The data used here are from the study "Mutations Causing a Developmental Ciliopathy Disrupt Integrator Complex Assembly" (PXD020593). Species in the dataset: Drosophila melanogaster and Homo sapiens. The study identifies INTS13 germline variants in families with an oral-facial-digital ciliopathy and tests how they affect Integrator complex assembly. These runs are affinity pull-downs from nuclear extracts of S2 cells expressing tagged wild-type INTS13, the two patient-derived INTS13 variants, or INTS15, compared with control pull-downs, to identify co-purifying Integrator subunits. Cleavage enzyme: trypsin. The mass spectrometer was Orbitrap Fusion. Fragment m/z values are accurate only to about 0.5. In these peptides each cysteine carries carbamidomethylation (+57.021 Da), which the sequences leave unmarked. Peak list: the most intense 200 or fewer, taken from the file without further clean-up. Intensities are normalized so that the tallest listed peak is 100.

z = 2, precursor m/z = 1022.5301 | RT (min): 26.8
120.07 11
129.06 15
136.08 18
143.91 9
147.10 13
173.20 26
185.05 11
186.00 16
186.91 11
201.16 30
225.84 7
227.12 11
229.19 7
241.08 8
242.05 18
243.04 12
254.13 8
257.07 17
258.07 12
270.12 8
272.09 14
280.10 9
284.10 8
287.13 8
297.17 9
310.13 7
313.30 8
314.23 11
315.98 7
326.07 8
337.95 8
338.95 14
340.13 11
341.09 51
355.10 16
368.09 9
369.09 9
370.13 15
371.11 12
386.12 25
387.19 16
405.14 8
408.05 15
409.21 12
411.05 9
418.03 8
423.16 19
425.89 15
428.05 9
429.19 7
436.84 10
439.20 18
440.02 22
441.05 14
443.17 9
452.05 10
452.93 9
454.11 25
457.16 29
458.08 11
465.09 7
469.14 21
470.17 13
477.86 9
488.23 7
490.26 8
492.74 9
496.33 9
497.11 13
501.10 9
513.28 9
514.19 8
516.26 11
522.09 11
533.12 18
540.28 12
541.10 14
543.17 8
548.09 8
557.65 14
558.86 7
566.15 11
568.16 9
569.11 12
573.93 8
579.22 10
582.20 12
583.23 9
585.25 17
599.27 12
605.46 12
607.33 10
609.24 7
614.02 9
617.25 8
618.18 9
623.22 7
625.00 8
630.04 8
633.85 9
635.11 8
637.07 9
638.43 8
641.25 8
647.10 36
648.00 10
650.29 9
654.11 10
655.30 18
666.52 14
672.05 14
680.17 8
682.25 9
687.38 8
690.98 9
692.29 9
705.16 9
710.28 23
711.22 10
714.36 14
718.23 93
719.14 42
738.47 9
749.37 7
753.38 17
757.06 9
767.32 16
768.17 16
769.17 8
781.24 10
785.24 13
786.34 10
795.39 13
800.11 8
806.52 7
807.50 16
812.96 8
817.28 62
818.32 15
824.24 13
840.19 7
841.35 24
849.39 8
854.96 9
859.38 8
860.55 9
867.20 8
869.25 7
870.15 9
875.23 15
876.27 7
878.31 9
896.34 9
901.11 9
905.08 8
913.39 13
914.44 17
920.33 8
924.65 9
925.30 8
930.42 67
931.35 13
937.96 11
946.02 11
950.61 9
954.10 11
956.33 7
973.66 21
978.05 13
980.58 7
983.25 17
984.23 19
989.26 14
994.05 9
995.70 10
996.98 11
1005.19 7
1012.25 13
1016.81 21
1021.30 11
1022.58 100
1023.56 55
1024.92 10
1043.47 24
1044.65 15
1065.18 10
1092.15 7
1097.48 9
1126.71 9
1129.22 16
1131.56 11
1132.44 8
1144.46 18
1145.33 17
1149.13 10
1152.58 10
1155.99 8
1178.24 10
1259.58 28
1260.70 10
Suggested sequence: SIANATNIDTLLVANQEEK (firm)
Mods: none | Bonds covered: 14 of 18 | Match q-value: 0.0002 | Protein's organism: Drosophila melanogaster | Observed mass: 2043.046 Da | Order not fixed by the main ion series: S1-I2, T6-I8
Fragment ions: y1-H2O = 129.06; y1 = 147.10; b2 = 201.16; b3 = 272.09; b4-H2O = 368.09; b4 = 386.12; y3 = 405.14; b5 = 457.16; b5 M+1 = 458.08; y4 = 533.12; y5 = 647.10; y5 M+1 = 648.00; y6 = 718.23; y6 M+1 = 719.14; b8-H2O = 767.32; b8 = 785.24; y7 = 817.28; y7 M+1 = 818.32; y8-NH3 or y17-H2O++ = 913.39; y8 = 930.42; y8 M+1 = 931.35; y9 = 1043.47; y9 M+1 = 1044.65; b11-NH3 = 1097.48; y10 = 1144.46; y11 = 1259.58; y11 M+1 = 1260.70